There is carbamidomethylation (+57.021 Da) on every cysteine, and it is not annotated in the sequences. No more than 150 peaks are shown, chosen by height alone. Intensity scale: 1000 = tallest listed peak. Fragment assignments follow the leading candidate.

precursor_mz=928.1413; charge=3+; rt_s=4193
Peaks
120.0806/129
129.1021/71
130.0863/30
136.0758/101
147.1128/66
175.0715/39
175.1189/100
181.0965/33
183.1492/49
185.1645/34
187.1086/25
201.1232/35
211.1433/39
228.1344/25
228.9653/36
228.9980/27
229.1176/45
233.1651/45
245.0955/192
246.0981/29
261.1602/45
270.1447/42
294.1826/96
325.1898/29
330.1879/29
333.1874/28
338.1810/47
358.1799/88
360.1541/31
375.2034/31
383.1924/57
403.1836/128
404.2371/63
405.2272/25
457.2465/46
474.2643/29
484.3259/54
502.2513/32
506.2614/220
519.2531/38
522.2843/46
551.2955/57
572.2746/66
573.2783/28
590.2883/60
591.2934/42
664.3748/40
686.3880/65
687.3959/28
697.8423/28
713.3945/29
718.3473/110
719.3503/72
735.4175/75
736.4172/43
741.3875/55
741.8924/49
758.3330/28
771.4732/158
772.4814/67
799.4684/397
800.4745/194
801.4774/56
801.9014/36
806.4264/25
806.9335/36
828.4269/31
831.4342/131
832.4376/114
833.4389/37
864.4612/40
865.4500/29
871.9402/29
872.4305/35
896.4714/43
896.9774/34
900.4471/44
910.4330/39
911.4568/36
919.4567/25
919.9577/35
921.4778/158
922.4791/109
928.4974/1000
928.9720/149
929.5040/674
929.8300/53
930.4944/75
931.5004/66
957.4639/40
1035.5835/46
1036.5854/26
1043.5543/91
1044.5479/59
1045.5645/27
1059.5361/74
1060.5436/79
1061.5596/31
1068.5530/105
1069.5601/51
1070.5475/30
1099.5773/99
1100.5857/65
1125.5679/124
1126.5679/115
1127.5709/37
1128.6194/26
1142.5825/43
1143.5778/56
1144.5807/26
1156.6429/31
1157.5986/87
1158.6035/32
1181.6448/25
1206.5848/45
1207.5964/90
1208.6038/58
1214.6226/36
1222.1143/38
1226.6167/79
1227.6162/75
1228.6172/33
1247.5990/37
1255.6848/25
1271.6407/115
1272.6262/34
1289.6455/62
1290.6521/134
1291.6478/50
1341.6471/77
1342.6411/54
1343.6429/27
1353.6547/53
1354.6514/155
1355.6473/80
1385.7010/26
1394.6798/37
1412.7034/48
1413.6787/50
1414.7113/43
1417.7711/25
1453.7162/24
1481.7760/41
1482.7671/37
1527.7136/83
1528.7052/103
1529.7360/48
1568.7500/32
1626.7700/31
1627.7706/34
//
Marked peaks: y1 +R (175.1189), y2 +Y (338.1810), y4 +NV (551.2955), y5 +I (664.3748), y6 +A (735.4175), y7 +E (864.4612), y8 +G (921.4778), y9 +F (1068.5530), y10 +G (1125.5679), y11 +T (1226.6167), y12 +D (1341.6471), y13 +A (1412.7034), y14 +D (1527.7136), y15 +V (1626.7700), b6 (686.3880), b7 +I (799.4684), b9 +PM(ox) (1043.5543), b9 2+ (522.2843), b10 +I (1156.6429), y13-H2O (1394.6798), y13-H2O 2+ (697.8423), b23-NH3 2+ (1214.6226), a7 (771.4732), internal-IPM(ox) (358.1799), internal-PM(ox)IV (457.2465), internal-PM(ox)IVD (572.2746), imm. F (120.0806), imm. Y (136.0758), internal-PM(ox)IVD M+1 (573.2783), b6 M+1 (687.3959), y6 M+1 (736.4172), a7 M+1 (772.4814), b7 M+1 (800.4745), b7 M+2 (801.4774), y8 M+1 (922.4791), y9 M+1 (1069.5601), y10 M+1 (1126.5679), y10 M+2 (1127.5709), y11 M+1 (1227.6162), y11 M+2 (1228.6172), y12 M+1 (1342.6411), y12 M+2 (1343.6429), y14 M+1 (1528.7052), y15 M+1 (1627.7706)
First choice: IREVTSIPM(ox)IVDADTGFGEAINVYR (99%)
Mods: oxidation on M9
Formula: C122H196N32O40S
Error: +0.5 ppm
Matched intensity: 32%
Cleavages seen: 17 of 24
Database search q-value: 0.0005
Precursor neutral mass: 2781.402 Da
Order not fixed by the main ion series: I1-S6, P8-M9, N22-V23
Likely co-fragmented peptide: SSIDVFM(ox)EVIQADAGTR/2 at m/z 927.95, with b2 (175.0715), y3 (333.1874), b4 (403.1836), b5 (502.2513), y5 (519.2531), y6 (590.2883), y7 (718.3473), y8 (831.4342), y11 (1206.5848), y12 (1353.6547)

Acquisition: Recorded for this sample: organism: Metallosphaera javensis and Candidatus Micrarchaeota ARM-1; material: whole cells; treatment: co-culture with symbiont ARM-1. Proteolytic enzyme: trypsin. Instrument: Orbitrap Exploris 480; fragmentation: HCD.